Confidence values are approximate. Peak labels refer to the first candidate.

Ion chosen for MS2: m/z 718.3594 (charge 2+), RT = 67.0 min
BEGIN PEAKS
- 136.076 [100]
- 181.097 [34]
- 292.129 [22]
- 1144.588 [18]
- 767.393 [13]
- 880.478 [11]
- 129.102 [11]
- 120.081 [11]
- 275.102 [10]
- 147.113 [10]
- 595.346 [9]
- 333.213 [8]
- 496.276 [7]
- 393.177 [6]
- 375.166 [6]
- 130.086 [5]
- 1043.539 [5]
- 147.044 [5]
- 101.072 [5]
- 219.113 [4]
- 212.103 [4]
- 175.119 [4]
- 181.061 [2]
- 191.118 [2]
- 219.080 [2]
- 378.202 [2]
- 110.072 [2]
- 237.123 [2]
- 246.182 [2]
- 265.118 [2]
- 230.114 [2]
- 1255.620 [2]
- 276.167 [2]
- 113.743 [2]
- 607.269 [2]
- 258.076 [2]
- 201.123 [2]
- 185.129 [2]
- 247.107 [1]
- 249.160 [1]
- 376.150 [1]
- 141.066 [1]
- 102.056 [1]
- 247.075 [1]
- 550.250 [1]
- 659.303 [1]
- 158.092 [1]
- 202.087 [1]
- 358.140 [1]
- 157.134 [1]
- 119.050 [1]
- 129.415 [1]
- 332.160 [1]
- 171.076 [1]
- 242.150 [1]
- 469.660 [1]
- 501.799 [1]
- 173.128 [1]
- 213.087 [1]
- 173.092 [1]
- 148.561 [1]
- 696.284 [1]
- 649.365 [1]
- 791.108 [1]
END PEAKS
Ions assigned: 147.113 [y1+ +K], 246.182 [y2+ +V], 333.213 [y3+ +S], 496.276 [y4+ +Y], 595.346 [y5+ +V], 767.393 [y7+ +GD], 880.478 [y8+ +L], 1043.539 [y9+ +Y], 1144.588 [y10+ +T], 292.129 [b2+ +YQ], 393.177 [b3+ +T], 129.102 [y1-H2O+], 130.086 [y1-NH3+], 1255.620 [y11-NH3+], 275.102 [b2-NH3+], 375.166 [b3-H2O+], 376.150 [b3-NH3+], 212.103 [int QT-H2O], 230.114 [int QT], 237.123 [int TY-CO], 247.107 [int TY-H2O], 265.118 [int TY], 378.202 [int TYL], 101.072 [imm Q], 136.076 [imm Y]
Top hit: YQTYLGDVYSVK
Confidence: 0.99
PTMs: none | Elemental formula: C67H98N14O21 | Theoretical neutral mass: 1434.7031 Da | Mass error: +0.8 ppm | Intensity explained: 71% | Cleavages seen: 9 of 11 | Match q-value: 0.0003 | Specificity: one end was not made by the enzyme | Residues whose order the peaks leave open: Y1-Q2, G6-D7

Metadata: Proteins were digested with trypsin. Note that the instrument was Q Exactive.